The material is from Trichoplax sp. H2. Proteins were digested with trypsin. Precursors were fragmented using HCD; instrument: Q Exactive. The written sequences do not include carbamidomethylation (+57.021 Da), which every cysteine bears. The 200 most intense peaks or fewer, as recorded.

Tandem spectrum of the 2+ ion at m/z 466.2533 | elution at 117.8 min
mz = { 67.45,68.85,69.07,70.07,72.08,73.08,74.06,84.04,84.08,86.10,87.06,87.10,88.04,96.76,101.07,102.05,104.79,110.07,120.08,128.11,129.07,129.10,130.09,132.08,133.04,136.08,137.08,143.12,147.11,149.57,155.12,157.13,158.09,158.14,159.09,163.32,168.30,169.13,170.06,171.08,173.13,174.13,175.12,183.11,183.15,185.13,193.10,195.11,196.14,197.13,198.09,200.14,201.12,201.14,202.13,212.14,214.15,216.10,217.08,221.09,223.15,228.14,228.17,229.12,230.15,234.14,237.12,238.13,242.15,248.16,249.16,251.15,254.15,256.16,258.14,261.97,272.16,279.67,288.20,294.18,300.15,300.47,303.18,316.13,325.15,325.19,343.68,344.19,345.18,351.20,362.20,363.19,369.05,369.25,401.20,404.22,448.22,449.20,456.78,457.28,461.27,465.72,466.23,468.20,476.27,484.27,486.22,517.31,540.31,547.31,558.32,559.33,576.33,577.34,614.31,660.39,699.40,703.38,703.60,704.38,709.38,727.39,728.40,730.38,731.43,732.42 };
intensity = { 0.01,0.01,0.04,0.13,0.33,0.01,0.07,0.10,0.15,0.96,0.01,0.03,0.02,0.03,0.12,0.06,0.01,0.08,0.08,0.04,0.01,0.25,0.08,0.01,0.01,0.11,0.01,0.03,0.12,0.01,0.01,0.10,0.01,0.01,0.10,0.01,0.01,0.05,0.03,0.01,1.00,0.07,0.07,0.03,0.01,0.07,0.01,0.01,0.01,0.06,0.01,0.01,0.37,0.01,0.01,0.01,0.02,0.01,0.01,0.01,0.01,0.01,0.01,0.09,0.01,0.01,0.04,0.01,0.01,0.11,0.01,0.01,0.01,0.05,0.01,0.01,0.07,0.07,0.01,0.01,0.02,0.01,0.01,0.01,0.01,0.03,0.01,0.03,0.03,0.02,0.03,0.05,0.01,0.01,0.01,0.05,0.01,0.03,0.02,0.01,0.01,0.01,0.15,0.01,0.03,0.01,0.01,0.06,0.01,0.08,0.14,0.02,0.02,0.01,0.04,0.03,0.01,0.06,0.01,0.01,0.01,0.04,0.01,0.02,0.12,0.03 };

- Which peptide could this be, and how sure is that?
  {"VEWLTQR": "90%"}

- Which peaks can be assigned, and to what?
  175.12: y1
303.18: y2
404.22: y3
517.31: y4
703.38: y5
229.12: b2
158.09: y1-NH3
343.68: y5-NH3++
201.12: a2
72.08: imm. V
74.06: imm. T
84.04: imm. E-H2O
86.10: imm. L/I
101.07: imm. Q
102.05: imm. E
159.09: imm. W
73.08: imm. V M+1
87.10: imm. L/I M+1
202.13: a2 M+1
704.38: y5 M+1